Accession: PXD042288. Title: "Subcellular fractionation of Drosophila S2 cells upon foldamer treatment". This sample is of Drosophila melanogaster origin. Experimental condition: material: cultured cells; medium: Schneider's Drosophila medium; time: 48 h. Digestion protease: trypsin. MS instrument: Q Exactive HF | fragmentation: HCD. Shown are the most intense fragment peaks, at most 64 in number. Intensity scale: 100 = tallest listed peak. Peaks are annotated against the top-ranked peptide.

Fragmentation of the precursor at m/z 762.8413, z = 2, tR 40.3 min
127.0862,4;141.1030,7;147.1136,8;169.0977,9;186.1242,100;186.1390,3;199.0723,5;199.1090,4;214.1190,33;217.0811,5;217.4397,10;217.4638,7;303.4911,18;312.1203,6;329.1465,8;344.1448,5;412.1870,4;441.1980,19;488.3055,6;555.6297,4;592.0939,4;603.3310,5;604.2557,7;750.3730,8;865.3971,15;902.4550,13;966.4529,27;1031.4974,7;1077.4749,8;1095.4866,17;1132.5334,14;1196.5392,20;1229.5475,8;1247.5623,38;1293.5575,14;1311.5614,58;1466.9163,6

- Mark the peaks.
  y1 (147.1136), a2 (186.1242), internal-DT-H2O (199.0723), b2 (214.1190), internal-DT (217.0811), b3-NH3 (312.1203), b3 (329.1465), internal-DDL (344.1448), b4-H2O (412.1870), y4 (488.3055), y5 (603.3310), y6 (750.3730), y7 (865.3971), y8 (966.4529), y9-CH4SO (1031.4974), y9-H2O (1077.4749), y9 (1095.4866), y10-CH4SO (1132.5334), y10 (1196.5392), y11-CH4SO (1247.5623), y11-H2O (1293.5575), y11 (1311.5614)

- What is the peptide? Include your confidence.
  NVDTETDM(ox)DDLLK
P(correct): 0.99

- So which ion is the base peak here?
  The ion a2 accounts for m/z 186.1242: the first 2 residues (NV), charge 1+, minus CO.

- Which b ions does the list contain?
  b2 and b3.

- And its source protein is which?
  Protein DPCD (Dmel\CG13901, Q9W0M5), residues 205 to 217.